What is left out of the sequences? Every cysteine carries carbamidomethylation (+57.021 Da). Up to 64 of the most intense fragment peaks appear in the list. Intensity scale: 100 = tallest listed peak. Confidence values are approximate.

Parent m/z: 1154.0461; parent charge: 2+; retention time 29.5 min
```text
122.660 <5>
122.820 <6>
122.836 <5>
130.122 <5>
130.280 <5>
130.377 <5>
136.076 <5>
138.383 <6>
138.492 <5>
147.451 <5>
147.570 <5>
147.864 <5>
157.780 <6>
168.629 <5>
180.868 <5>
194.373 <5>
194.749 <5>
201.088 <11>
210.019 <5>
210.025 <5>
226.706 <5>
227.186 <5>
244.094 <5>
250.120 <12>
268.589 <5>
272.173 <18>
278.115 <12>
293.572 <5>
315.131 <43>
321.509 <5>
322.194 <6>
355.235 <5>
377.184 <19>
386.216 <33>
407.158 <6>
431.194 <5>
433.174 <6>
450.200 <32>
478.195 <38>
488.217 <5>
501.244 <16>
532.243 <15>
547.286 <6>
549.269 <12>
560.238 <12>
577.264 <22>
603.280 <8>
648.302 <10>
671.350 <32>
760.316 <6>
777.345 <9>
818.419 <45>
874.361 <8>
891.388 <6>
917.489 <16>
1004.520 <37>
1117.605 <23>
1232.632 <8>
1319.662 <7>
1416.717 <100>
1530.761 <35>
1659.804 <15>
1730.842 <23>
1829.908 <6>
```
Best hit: AENYVAENPSDLSVFGLDNPR (confidence 0.99)
Modified residues: none
Calculated monoisotopic mass: 2306.0815 Da
Precursor error: -1.7 ppm
Intensity explained: 79%
Precursor neutral mass: 2306.078 Da
Order taken from the database: A1-E2, G16-L17, P20-R21
Fragment ions: 1416.717 is y13, 818.419 is y7, 315.131 is b3, 478.195 is b4, 1004.520 is y9, 1530.761 is y14, 386.216 is y3, 450.200 is a4, 671.350 is y6, 1730.842 is y16, 1117.605 is y10, 577.264 is b5, 377.184 is int NYV, 272.173 is y2, 917.489 is y8, 501.244 is y4, 1659.804 is y15, 549.269 is a5, 278.115 is int NY, 560.238 is b5-NH3, 250.120 is int NY-CO, 201.088 is b2, 648.302 is b6, 777.345 is b7, 874.361 is b8-NH3, 1232.632 is y11, 1319.662 is y12, 407.158 is int ENY, 1829.908 is y17, 891.388 is b8, 760.316 is b7-NH3, 244.094 is int EN, 136.076 is imm Y

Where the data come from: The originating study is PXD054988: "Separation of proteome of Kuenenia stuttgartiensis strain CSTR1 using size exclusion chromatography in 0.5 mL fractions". Sample species: Candidatus Kuenenia stuttgartensis. Sample details: run type: fraction series; strain: CSTR1; material: cell extract; extract: size exclusion fraction F4 (0.5 mL); fraction: F4. The proteins had been digested by trypsin. The instrument in this experiment was Orbitrap Fusion; ions were fragmented by HCD.